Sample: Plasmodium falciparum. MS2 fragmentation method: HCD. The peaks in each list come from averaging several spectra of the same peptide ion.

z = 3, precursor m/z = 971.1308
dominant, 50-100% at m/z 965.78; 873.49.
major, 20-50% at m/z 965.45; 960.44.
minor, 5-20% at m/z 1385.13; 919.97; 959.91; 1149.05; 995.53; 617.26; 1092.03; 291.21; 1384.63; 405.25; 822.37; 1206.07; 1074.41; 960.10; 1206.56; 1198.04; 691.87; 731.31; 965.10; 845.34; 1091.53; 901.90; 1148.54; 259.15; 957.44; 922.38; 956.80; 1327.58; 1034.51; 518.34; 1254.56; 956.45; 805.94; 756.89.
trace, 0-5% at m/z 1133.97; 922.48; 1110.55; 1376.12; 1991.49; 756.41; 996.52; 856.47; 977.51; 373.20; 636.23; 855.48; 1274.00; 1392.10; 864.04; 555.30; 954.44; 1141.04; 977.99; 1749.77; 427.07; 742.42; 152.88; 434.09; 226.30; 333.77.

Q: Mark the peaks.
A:
b1: 259.15
y1: 291.21
b2: 373.20
y2: 405.25
y3: 518.34
y9^2: 691.87
y10^2: 756.41
y11^2: 805.94
y13^2: 919.97
parent-18^3: 965.10
parent-17^3: 965.45
parent-17^3 isotope: 965.78
y14^2: 977.51
y14^2 isotope: 977.99
y7: 995.53
y7 isotope: 996.52
y15^2: 1034.51
y16^2: 1091.53
y16^2 isotope: 1092.03
y8: 1110.55
y17^2: 1148.54
y17^2 isotope: 1149.05

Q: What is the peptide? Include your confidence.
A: (itraq4)-NNENNNNDNNVEK(itraq4)DSFNEINK(itraq4) 0.99

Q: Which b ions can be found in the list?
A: b1 and b2.

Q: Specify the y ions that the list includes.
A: y1, y2, y3, y7, y8, y9, y10, y11, y13, y14, y15, y16 and y17.

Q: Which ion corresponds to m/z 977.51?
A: m/z 977.51 is due to y14^2, that is, the last 14 residues (DNNVEKDSFNEINK), charge 2+.